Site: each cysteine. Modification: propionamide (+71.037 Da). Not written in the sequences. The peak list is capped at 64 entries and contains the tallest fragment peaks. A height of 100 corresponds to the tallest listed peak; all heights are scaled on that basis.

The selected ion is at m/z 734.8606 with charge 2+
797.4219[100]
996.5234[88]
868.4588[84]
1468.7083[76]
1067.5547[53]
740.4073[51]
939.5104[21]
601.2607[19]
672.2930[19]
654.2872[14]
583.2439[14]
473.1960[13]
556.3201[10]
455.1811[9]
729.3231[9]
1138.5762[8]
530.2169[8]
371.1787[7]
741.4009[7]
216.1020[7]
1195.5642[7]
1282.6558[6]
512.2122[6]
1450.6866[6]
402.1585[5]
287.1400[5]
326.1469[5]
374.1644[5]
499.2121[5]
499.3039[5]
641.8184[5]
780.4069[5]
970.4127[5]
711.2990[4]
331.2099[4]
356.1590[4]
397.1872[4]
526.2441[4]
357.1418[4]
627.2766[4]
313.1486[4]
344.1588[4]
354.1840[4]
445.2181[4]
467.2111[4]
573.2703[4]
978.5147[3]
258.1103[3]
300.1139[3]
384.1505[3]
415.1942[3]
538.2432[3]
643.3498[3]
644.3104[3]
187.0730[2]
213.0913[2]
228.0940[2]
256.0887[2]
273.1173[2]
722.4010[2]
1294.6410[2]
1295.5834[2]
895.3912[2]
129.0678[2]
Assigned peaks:
187.0730	b2
256.0887	b3-H2O
313.1486	int AGPS
331.2099	y3
374.1644	a5
384.1505	b5-H2O
402.1585	b5
455.1811	b6-H2O
473.1960	b6
499.3039	y5
512.2122	b7-H2O
530.2169	b7
556.3201	y6
583.2439	b8-H2O
601.2607	b8
641.8184	y16++
643.3498	y7
654.2872	b9-H2O
672.2930	b9
711.2990	b10-H2O
722.4010	y8-H2O
729.3231	b10
740.4073	y8
780.4069	y9-NH3
797.4219	y9
868.4588	y10
895.3912	b12-H2O
939.5104	y11
970.4127	b13
978.5147	y12-H2O
996.5234	y12
1067.5547	y13
1138.5762	y14
1282.6558	y16
1468.7083	p
Peptide candidates:
1) GESGAAGAAGPSGPAGVR - 99%
PTMs: none
Formula: C59H97N21O23
Bond coverage: 12 of 17
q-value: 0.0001
Precursor neutral mass: 1467.707 Da
Residues whose order the peaks leave open: G1-E2, S3-G4, P14-A15, G16-R18

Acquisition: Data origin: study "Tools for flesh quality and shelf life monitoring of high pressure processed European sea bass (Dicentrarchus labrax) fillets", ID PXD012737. Sample source (organism): Dicentrarchus labrax. The study tests how high pressure processing (600 MPa, 25 °C, 5 min) affects the quality and shelf life of European sea bass fillets stored at 2 °C, compared with unprocessed control fillets. Label-free SWATH-MS proteomics was run on pooled myofibrillar and sarcoplasmic protein extracts from control and processed fillets after short-term and long-term storage. Experimental condition: run type: pooled QC. The proteins underwent trypsin digestion. The measurements were made on TripleTOF 5600.